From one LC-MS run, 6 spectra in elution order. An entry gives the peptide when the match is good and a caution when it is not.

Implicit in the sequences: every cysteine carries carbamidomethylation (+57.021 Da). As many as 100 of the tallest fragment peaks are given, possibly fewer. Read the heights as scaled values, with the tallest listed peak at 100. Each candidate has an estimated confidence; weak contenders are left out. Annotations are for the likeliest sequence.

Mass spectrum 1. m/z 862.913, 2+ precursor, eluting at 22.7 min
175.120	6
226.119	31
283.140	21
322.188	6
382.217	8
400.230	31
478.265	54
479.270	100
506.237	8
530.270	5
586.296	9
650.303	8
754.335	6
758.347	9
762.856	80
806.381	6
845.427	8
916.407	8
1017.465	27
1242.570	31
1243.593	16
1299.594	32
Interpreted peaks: -
Match: unidentified

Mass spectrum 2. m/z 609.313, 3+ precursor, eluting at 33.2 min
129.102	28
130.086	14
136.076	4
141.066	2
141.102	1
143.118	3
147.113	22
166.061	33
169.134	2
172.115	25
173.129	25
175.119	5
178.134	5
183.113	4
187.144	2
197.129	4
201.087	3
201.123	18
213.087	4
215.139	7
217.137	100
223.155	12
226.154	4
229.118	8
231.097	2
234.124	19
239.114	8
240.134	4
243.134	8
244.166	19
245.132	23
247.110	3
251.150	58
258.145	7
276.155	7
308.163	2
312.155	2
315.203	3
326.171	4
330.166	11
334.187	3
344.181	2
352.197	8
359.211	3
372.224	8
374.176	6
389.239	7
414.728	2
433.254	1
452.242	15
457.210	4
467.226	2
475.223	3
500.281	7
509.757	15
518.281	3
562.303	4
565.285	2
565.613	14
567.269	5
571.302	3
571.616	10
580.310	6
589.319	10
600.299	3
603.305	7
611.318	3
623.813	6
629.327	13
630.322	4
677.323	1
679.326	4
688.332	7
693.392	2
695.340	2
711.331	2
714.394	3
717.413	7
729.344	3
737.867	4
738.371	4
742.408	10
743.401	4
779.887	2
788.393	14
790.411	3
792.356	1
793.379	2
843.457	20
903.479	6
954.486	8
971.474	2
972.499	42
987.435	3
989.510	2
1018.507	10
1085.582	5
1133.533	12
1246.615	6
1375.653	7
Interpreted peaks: -
Match: unidentified

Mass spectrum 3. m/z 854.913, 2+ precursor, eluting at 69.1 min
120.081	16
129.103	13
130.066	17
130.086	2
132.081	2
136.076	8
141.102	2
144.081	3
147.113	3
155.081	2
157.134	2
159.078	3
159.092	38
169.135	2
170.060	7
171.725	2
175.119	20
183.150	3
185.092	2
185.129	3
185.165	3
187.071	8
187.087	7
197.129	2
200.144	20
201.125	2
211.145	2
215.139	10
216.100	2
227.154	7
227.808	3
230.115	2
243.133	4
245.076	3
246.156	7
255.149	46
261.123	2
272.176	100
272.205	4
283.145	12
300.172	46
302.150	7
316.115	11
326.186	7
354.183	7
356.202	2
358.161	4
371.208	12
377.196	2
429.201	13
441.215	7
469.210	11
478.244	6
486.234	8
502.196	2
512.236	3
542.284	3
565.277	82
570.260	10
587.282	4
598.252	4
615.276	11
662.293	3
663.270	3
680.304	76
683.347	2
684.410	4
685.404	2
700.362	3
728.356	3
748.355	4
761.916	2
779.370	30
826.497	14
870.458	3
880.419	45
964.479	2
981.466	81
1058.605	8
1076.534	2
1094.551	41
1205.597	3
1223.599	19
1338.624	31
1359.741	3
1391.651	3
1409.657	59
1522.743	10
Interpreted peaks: -
Match: none found

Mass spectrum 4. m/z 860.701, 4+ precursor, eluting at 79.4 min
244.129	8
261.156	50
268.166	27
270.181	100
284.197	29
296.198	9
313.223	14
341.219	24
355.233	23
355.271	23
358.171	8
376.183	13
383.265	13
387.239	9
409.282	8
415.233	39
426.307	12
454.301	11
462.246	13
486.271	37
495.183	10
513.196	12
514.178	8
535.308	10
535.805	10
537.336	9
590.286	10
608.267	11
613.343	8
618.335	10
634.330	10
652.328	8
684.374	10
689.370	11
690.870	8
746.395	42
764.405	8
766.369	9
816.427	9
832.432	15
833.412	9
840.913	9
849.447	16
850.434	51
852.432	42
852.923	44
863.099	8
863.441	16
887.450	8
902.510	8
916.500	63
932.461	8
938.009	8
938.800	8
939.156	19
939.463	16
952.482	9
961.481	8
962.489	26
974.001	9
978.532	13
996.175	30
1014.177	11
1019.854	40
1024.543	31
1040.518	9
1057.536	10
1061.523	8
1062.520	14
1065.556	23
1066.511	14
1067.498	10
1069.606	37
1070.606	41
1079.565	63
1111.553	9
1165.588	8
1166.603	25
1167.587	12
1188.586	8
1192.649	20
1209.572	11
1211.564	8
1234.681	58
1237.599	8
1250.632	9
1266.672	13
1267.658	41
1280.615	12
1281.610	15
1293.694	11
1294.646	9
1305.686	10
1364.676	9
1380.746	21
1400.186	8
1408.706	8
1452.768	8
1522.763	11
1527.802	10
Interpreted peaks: -
Match: not identified

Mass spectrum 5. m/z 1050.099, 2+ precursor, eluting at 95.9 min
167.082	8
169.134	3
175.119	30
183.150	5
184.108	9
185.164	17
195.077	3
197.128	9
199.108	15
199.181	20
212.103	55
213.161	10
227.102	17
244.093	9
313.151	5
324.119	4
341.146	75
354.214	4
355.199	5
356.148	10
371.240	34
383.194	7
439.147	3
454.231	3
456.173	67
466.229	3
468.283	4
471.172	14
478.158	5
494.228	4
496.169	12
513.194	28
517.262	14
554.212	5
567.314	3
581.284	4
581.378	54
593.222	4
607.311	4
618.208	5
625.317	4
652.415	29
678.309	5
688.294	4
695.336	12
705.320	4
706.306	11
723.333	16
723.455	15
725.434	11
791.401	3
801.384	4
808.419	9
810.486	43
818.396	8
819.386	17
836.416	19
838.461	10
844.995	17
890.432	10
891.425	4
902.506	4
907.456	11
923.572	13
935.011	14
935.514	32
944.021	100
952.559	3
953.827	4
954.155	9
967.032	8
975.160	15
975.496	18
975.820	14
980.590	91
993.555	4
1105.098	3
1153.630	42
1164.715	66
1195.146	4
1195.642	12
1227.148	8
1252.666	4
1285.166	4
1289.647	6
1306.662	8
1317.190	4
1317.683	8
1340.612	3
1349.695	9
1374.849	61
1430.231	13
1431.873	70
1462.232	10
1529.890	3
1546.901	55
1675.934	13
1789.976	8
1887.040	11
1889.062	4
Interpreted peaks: -
Match: no confident match

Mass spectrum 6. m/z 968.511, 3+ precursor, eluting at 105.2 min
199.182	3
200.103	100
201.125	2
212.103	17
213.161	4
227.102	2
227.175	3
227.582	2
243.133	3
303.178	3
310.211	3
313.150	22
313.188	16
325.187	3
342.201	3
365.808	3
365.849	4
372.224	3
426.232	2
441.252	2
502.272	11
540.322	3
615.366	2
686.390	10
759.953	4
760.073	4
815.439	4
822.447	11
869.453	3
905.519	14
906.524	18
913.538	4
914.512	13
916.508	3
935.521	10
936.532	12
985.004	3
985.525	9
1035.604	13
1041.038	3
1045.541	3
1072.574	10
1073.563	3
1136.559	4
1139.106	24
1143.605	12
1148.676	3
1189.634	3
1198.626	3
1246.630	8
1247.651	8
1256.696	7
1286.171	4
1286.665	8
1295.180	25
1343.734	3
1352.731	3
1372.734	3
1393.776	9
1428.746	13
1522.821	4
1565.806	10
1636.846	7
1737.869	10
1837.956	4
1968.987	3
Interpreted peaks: -
Match: unknown
Some peaks fit a peptide that may have been co-isolated: AQLPDTPVLMVTAHGDIASAVEAIQAGAR (3+), giving b2 200.103, y3 303.178, b3 313.188, y5 502.272, y7 686.390, y8 815.439, b9 935.521, y11 1072.574, y12 1143.605, y13 1256.696, y15 1428.746, y16 1565.806, y17 1636.846

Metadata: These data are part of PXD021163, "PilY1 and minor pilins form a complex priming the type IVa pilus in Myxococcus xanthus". The sample was taken from Myxococcus xanthus DK 1622. Cells lysed in 2% SLS at 95 °C, reduced (TCEP), alkylated (iodoacetamide), acetone precipitated, trypsin digested, C18 desalted; nanoLC C18 120 min gradient on Q Exactive Plus, data-dependent MS/MS, label-free quantification (iBAQ). Conditions of this sample: strain: DK1622 derivative. Proteins were proteolysed with trypsin.